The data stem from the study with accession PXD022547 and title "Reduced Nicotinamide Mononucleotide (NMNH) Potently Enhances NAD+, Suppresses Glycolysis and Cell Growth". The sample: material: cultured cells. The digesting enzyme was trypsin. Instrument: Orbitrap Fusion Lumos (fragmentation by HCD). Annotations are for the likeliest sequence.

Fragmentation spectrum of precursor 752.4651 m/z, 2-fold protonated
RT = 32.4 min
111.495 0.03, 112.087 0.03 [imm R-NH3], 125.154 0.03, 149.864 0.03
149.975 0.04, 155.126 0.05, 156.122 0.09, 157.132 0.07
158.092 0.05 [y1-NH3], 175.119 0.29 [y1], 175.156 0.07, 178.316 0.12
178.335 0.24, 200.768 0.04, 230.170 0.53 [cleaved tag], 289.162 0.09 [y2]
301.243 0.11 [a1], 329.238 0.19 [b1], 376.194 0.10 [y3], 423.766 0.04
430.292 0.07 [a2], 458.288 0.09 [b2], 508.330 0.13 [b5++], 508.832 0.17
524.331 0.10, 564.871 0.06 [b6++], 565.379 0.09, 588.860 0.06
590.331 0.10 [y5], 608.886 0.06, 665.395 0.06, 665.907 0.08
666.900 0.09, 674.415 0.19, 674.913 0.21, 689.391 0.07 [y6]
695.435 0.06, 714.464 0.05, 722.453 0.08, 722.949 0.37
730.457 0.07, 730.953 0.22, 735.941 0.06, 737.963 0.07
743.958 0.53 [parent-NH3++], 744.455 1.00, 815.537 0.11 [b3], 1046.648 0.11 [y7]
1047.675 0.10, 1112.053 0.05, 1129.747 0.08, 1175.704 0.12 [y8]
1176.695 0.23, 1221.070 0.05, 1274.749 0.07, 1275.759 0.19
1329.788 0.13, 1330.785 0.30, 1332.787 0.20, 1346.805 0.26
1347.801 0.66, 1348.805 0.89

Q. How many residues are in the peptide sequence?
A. The peptide has 9 residues.

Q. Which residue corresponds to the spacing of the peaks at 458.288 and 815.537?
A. The residue matching the gap of 357.249 is lysine (K) with a TMT 6/10/11-plex tag, residue mass 357.258.

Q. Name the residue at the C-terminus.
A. Arginine, symbol R.

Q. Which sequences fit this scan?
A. [+229.1629]-VEK[+229.1629]VTISNR
Probability correct: 99%

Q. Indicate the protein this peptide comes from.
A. Heat shock protein HSP 90-beta (HSP90AB1, P08238), residues 575 to 583; the same sequence is also encoded elsewhere (other genes: 1).

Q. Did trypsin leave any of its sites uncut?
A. Missed cleavages: 1; C-terminal to K3.